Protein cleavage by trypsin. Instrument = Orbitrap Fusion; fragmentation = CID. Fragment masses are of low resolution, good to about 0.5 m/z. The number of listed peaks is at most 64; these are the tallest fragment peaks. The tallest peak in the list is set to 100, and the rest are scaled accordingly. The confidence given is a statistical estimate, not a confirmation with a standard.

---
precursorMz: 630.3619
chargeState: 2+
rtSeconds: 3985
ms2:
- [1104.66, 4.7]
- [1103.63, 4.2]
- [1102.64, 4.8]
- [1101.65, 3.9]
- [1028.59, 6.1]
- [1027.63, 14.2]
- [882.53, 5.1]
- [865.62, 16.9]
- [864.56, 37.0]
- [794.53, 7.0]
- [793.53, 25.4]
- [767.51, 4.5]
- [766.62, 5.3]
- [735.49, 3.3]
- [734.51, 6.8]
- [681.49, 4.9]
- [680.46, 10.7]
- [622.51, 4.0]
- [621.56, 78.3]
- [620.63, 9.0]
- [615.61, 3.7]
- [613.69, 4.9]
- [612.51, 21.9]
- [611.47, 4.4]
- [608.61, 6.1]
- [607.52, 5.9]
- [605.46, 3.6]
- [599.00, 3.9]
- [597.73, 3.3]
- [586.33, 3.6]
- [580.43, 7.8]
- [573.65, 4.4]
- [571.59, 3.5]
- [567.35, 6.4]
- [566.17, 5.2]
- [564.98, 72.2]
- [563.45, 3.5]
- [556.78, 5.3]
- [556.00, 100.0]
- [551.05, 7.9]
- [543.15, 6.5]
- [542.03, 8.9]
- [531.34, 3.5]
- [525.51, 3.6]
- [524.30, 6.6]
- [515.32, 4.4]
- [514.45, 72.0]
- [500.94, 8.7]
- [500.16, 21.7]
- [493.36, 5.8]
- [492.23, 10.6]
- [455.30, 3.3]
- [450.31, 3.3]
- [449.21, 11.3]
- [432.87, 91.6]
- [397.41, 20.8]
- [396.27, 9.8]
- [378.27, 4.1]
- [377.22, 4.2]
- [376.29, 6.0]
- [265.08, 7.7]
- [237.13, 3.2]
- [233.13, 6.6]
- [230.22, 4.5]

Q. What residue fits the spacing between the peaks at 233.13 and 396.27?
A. The gap amounts to 163.14; the matching residue is tyrosine (Y) at residue mass 163.06.

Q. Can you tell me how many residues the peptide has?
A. 9 residues long.

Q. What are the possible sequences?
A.
1. [+229.1629]-EHALLAYTL	98%

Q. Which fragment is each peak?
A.
| m/z | ion |
|---|---|
| 233.13 | y2 |
| 396.27 | y3 |
| 397.41 | b5²⁺ |
| 432.87 | b6²⁺ |
| 449.21 | y4-H2O |
| 450.31 | y4-H2O M+1 |
| 514.45 | b7²⁺ |
| 556.00 | b8-H2O²⁺ |
| 564.98 | b8²⁺ |
| 567.35 | b3 |
| 580.43 | y5 |
| 621.56 | precursor-H2O²⁺ |
| 680.46 | b4 |
| 681.49 | b4 M+1 |
| 793.53 | b5 |
| 794.53 | b5 M+1 |
| 864.56 | b6 |
| 865.62 | b6 M+1 |
| 1027.63 | b7 |
| 1028.59 | b7 M+1 |

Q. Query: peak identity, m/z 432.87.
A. m/z 432.87 represents b6²⁺, namely the first 6 residues (EHALLA), charge 2+.

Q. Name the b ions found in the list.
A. b3, b4, b5, b6, b7 and b8.

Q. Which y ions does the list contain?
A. y2, y3 and y5.